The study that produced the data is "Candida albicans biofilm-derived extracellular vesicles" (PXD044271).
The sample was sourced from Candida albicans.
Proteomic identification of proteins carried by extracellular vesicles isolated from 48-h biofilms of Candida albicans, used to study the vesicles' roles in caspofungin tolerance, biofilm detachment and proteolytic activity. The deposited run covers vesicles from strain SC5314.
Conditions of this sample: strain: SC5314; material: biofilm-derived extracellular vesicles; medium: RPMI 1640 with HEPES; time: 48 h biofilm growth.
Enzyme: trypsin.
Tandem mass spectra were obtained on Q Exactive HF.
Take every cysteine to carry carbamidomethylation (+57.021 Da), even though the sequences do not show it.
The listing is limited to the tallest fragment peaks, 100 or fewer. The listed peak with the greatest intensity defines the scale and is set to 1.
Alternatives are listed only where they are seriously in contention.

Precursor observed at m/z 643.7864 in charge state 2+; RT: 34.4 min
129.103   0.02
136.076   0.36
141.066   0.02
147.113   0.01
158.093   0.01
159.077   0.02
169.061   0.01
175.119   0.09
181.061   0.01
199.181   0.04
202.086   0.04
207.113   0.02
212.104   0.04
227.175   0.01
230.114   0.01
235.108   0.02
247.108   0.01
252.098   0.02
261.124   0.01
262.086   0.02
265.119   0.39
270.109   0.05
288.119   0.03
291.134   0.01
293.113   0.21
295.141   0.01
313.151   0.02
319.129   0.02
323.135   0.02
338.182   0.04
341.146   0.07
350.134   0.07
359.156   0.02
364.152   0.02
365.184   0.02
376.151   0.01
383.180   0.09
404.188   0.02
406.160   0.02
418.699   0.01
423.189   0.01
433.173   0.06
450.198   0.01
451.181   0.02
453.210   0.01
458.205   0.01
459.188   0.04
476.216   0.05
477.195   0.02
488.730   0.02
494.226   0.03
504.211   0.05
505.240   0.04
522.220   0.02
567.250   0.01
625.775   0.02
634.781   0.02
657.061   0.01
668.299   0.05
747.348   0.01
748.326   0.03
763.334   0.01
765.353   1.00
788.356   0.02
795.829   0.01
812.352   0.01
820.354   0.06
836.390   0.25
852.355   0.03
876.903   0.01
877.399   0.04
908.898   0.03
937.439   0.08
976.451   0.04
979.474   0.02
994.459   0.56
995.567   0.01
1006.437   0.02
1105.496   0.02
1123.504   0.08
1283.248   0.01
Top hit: YEGTAPYTNDR
Posterior probability: 0.99
Modifications: none | Molecular formula: C55H79N15O21 | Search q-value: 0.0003
Fragment annotation:
mz,ion
175.119,y1
404.188,y3
505.240,y4
668.299,y5
765.353,y6
383.180,y6++
836.390,y7
418.699,y7++
937.439,y8
994.459,y9
1123.504,y10
293.113,b2
350.134,b3
451.181,b4
522.220,b5
158.093,y1-NH3
747.348,y6-H2O
748.326,y6-NH3
976.451,y9-H2O
488.730,y9-H2O++
1105.496,y10-H2O
433.173,b4-H2O
504.211,b5-H2O
265.119,a2
423.189,a4
494.226,a5
634.781,prec-H2O++
141.066,internal-GT-H2O
159.077,internal-GT
212.104,internal-GTA-H2O
230.114,internal-GTA
261.124,internal-PY
270.109,internal-EGT-H2O
288.119,internal-EGT
359.156,internal-EGTA
476.216,internal-PYTN
136.076,Imm-Y